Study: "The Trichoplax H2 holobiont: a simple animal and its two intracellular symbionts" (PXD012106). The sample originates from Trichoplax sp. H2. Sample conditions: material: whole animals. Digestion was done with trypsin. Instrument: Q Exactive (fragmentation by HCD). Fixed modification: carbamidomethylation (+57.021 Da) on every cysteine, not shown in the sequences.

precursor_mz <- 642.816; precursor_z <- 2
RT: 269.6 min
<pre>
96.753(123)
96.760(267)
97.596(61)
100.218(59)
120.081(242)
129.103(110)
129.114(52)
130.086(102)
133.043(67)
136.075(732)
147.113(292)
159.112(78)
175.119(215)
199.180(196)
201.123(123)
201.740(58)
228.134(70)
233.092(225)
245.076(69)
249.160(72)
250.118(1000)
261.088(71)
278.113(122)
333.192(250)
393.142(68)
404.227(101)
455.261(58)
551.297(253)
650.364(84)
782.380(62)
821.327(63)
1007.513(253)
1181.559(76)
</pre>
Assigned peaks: 147.113 is y1; 333.192 is y2; 404.227 is y3; 551.297 is y4; 650.364 is y5; 1007.513 is y8; 278.113 is b2; 393.142 is b3; 129.103 is y1-H2O; 130.086 is y1-NH3; 261.088 is b2-NH3; 250.118 is a2; 245.076 is internal DE; 120.081 is imm F; 136.075 is imm Y
Proposed peptide: NYDELVFAWK
Certainty: 0.99
Modified residues: none | Matched intensity: 66% | Bonds covered: 7 of 9 | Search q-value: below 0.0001 | From protein: Angiotensin-converting enzyme (TRIADDRAFT_37492, B3RUA8) | Residues: 65-74 | Order taken from the database: N1-Y2, E4-L5